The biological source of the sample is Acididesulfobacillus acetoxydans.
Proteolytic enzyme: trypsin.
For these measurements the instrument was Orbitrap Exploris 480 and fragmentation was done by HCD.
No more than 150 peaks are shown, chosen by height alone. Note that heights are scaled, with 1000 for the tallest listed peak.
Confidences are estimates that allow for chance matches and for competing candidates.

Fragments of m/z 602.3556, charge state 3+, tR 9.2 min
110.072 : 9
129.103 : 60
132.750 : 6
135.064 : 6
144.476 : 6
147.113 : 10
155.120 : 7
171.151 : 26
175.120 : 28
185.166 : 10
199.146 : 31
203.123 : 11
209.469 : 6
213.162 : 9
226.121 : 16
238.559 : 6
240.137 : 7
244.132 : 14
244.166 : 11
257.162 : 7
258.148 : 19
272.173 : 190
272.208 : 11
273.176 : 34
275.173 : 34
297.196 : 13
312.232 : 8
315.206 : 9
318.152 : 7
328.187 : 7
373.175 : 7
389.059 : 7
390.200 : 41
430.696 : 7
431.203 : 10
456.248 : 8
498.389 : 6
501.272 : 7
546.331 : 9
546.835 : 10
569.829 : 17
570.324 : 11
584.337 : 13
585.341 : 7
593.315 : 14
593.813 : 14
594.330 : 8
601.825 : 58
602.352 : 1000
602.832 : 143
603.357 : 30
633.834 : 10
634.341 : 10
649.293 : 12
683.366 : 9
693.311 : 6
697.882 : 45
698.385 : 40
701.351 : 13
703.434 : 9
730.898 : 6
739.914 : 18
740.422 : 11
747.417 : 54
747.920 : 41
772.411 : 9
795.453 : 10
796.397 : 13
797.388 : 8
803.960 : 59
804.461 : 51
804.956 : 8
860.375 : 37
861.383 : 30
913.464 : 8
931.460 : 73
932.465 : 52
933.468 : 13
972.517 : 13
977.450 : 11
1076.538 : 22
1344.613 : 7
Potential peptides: none found